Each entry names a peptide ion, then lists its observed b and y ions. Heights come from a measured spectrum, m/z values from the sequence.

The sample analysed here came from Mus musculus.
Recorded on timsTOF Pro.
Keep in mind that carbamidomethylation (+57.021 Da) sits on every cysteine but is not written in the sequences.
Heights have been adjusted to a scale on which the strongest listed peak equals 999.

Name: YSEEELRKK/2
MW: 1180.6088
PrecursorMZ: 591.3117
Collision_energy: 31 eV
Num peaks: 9
431.309 999 y(3)
509.188 674 b(4)
544.393 581 y(4)
673.436 430 y(5)
802.478 801 y(6)
907.416 743 b(7)
931.521 720 y(7)
1018.553 569 y(8)
1035.510 569 b(8)

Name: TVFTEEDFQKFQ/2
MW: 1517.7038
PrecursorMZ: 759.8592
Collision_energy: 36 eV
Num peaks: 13
348.192 864 b(3)
422.240 999 y(3)
449.239 428 b(4)
550.298 406 y(4)
578.282 548 b(5)
697.367 706 y(5)
707.325 556 b(6)
812.394 360 y(6)
822.352 466 b(7)
941.436 548 y(7)
969.420 338 b(8)
1070.479 579 y(8)
1097.479 376 b(9)

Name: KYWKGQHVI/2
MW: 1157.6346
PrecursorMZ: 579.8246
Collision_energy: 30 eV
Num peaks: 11
368.229 591 y(3)
478.245 408 b(3)
496.288 372 y(4)
553.309 554 y(5)
606.340 445 b(4)
663.361 451 b(5)
681.404 999 y(6)
791.420 329 b(6)
867.484 579 y(7)
928.479 500 b(7)
1030.547 347 y(8)

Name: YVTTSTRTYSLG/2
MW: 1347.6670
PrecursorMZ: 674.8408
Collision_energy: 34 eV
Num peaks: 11
364.187 999 b(3)
465.234 691 b(4)
540.266 112 y(5)
696.367 719 y(6)
797.415 616 y(7)
809.415 327 b(7)
884.447 980 y(8)
910.463 327 b(8)
985.495 560 y(9)
1073.526 887 b(9)
1086.543 868 y(10)

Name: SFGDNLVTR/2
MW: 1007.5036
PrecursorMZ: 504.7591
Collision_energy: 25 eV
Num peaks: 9
375.235 999 y(3)
407.156 280 b(4)
488.319 779 y(4)
602.362 731 y(5)
634.283 585 b(6)
717.389 621 y(6)
733.352 536 b(7)
774.410 840 y(7)
921.479 573 y(8)